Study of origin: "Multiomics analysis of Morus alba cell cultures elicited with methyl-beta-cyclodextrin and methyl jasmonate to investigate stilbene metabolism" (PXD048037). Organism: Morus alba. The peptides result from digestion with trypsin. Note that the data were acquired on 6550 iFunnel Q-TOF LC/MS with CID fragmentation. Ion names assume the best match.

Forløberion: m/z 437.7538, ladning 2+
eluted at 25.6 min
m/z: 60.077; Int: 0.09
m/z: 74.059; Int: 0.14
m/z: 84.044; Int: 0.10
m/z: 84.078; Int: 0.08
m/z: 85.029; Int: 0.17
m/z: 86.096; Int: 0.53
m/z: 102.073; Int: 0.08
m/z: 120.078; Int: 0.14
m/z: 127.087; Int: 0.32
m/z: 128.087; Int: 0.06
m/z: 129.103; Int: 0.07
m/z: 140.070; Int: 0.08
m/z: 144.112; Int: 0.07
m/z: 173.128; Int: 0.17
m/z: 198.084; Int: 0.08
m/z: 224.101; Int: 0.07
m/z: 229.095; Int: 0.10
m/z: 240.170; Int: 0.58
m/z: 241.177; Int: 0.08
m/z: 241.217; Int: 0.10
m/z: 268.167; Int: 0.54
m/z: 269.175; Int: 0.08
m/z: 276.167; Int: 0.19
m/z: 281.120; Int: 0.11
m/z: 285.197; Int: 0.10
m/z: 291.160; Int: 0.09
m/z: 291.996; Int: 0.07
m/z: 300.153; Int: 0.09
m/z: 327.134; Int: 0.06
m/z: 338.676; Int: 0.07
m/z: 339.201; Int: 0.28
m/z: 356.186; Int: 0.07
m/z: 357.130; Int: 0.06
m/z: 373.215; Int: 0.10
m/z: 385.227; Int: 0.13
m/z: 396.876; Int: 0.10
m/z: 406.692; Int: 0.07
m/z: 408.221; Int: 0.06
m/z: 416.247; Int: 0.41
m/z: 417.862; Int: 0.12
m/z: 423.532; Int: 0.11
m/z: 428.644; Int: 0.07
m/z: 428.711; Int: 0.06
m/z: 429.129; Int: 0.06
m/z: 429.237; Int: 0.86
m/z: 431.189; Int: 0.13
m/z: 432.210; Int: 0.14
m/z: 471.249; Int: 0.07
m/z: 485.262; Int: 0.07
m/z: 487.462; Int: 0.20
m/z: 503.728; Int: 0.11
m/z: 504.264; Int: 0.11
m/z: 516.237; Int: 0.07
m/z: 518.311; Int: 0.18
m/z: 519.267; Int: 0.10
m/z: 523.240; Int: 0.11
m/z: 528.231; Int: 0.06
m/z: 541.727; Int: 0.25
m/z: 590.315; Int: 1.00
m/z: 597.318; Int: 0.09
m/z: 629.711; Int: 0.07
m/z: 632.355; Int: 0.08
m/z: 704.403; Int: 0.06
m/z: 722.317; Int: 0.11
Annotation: -
Proposed peptide: no confident match